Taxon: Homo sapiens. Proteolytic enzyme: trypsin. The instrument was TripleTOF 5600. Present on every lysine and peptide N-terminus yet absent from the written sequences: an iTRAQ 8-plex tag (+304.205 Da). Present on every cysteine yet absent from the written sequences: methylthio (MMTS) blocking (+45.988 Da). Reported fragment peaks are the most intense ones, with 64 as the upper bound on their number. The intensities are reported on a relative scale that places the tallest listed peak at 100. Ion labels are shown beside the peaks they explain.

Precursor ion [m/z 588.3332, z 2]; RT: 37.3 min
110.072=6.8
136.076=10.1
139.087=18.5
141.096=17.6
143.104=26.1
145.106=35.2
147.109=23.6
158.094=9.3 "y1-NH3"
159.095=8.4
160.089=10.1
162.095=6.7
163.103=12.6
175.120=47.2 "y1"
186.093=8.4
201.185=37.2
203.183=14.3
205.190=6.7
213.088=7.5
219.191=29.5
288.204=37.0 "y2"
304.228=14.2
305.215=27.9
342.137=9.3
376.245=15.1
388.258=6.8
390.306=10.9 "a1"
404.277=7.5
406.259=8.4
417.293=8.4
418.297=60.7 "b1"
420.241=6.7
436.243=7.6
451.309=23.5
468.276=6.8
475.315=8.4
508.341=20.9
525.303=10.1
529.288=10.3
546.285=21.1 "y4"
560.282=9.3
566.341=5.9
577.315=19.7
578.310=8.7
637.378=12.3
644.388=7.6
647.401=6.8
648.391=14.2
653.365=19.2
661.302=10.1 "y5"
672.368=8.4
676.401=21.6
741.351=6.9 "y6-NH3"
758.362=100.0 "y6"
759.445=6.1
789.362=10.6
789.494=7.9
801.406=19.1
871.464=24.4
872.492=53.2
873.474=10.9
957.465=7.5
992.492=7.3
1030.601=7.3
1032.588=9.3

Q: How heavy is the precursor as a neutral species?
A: 1174.652 Da = 2 × (m/z − 1.00728).

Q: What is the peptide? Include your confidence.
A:
1. IPDEELR (confidence 95%)